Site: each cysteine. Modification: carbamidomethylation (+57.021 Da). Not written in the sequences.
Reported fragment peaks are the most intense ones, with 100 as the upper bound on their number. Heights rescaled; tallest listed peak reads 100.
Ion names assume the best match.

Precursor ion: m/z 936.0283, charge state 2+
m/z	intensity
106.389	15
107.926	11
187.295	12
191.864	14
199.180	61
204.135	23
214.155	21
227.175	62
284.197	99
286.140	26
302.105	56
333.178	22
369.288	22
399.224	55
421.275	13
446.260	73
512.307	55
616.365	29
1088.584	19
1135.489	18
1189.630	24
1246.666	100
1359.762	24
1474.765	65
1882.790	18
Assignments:
| m/z | ion |
|---|---|
| 204.135 | y2 +GK |
| 333.178 | y3 +E |
| 446.260 | y4 +L |
| 616.365 | y6 +AV |
| 1088.584 | y11 |
| 1189.630 | y12 +T |
| 1246.666 | y13 +G |
| 1359.762 | y14 +L |
| 1474.765 | y15 +D |
| 227.175 | b2 +II |
| 284.197 | b3 +G |
| 512.307 | b5 +ID |
| 199.180 | a2 |
| 286.140 | internal GID |
| 399.224 | internal IGID |
Assignment: IIGIDLGTTNSAVAVLEGK
Reliability: very high
Alternatives: none
Modifications: none
Calculated monoisotopic mass: 1870.0411 Da
Mass error: +0.5 ppm
Share of listed intensity explained: 79%
Residues the ladder does not order: T9-V13, A14-V15, G18-K19

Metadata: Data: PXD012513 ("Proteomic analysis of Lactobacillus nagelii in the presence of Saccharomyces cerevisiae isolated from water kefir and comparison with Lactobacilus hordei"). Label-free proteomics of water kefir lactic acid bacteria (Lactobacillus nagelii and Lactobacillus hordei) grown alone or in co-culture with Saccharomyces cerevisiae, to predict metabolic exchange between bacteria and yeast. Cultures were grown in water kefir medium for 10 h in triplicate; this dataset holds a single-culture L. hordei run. The sample: organism: Liquorilactobacillus hordei; strain: TMW 1.1822; material: whole culture cells; treatment: none (single culture); time: 10 hour; medium: water kefir medium. Digestion: trypsin. Data were collected with HCD fragmentation on Q Exactive HF.